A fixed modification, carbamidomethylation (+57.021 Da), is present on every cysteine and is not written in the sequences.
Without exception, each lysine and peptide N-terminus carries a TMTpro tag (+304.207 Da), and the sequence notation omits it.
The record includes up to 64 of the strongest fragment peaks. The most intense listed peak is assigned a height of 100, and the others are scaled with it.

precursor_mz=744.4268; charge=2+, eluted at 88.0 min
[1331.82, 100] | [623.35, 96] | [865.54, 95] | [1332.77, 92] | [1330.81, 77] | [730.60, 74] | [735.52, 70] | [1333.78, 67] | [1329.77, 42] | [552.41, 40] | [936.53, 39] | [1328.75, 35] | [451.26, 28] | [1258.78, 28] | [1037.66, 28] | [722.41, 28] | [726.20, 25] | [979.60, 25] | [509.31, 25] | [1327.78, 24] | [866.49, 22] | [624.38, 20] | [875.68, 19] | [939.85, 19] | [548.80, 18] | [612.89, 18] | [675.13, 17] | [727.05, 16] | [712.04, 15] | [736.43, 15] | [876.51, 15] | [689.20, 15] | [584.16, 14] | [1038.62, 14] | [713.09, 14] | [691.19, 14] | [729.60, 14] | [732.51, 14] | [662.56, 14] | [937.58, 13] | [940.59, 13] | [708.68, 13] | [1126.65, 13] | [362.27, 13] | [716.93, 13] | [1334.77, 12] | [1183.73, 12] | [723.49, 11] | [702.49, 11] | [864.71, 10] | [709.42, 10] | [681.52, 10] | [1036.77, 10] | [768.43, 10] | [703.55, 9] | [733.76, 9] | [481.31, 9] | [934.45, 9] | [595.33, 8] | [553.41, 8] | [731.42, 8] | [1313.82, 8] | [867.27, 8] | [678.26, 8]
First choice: GFNPSETK
Estimated probability: 0.99
Modifications: only the fixed ones
Molecular formula: C54[13C]14H108N12[15N]4O20
Theoretical neutral mass: 1486.8277 Da
Precursor mass error: +7.6 ppm
Explained intensity: 37%
Cleavages seen: 7 of 7
Observed mass: 1486.839 Da
Order not fixed by the main ion series: none
Peak annotations: 451.26 y(1), 552.41 y(2), 681.52 y(3), 768.43 y(4), 865.54 y(5), 979.60 y(6), 1126.65 y(7), 362.27 b(1), 509.31 b(2), 623.35 b(3), 936.53 b(6), 1037.66 b(7), 702.49 b(4)-H2O, 481.31 a(2), 595.33 a(3), 735.52 prec-H2O++, 553.41 y(2) M+1, 624.38 b(3) M+1, 866.49 y(5) M+1, 937.58 b(6) M+1, 1038.62 b(7) M+1

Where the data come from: Sample organism: Homo sapiens. Sample details: strain: HEK293A; material: cells; extract: streptavidin pulldown of biotinylated proteins; multiplexed conditions: Galphaq(Q209L)-TurboID, Galphaq(wild type)-TurboID, TurboID-CaaX control. Protease for the digest: trypsin. The instrument in this experiment was Orbitrap Fusion; ions were fragmented by CID. Fragment masses are of low resolution, good to about 0.5 m/z.